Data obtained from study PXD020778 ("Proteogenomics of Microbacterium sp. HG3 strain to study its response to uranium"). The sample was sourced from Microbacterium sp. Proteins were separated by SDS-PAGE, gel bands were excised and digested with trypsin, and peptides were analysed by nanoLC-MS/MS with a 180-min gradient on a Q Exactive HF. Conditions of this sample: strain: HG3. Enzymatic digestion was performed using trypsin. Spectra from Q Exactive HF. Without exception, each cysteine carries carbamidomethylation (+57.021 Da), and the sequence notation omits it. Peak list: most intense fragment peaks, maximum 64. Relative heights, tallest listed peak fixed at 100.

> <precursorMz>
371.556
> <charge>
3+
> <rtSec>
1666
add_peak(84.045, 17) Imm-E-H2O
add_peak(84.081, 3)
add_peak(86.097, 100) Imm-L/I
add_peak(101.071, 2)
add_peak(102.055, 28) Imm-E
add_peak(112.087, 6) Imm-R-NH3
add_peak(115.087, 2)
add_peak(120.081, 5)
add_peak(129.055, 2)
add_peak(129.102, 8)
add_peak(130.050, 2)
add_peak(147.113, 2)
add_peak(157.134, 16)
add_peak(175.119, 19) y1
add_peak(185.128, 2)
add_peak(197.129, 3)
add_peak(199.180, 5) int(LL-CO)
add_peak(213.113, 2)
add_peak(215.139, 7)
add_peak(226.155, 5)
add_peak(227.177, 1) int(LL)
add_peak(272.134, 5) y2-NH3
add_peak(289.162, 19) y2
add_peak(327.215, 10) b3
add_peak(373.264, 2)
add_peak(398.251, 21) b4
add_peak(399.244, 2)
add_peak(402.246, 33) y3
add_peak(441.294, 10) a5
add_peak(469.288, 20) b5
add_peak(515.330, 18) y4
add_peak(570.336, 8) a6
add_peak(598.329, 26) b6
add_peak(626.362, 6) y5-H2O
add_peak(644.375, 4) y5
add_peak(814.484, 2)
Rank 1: RAVAAELLNR
Probability correct: 99%
Mods: none
Calculated mass: 1111.6462 Da
Explained intensity: 84%
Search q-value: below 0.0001
Neutral mass: 1111.646 Da
Residues whose order the peaks leave open: R1-V3